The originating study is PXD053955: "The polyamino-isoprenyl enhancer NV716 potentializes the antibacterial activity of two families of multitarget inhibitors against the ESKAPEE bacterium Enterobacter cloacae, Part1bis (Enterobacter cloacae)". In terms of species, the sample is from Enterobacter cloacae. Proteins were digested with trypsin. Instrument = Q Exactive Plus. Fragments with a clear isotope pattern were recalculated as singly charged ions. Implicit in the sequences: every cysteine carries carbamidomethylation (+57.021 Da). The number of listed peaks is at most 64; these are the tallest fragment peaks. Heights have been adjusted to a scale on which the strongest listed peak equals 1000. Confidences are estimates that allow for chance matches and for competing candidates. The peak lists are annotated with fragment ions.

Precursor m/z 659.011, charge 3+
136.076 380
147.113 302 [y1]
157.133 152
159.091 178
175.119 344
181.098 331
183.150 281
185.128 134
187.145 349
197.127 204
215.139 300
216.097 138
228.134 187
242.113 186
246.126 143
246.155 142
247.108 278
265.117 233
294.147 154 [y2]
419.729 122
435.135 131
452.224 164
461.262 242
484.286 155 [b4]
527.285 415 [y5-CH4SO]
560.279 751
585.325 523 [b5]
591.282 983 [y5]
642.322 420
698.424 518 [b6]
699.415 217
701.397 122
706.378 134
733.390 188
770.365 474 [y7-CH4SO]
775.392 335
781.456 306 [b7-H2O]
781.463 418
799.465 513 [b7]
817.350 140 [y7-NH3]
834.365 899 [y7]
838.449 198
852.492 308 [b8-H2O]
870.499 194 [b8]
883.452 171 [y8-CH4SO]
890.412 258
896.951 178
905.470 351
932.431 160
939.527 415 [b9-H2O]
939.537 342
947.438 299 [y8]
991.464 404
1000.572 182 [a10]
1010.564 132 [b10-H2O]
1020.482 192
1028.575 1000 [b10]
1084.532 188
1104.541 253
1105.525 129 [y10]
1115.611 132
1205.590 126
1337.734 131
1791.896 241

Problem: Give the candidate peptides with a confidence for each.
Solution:
- RIVDTLTASAINEPEAM[Oxidation]K (confidence 99%)

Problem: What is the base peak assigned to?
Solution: m/z 1028.575: b10, the first 10 residues (RIVDTLTASA), charge 1+.

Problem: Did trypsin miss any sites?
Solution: Yes, 1: after R1.

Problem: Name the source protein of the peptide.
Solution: Malonyl CoA-acyl carrier protein transacylase (TUM16652_06210, A0ABD0BKG0), residues 287 to 304 (other genes whose proteins hold it: 1).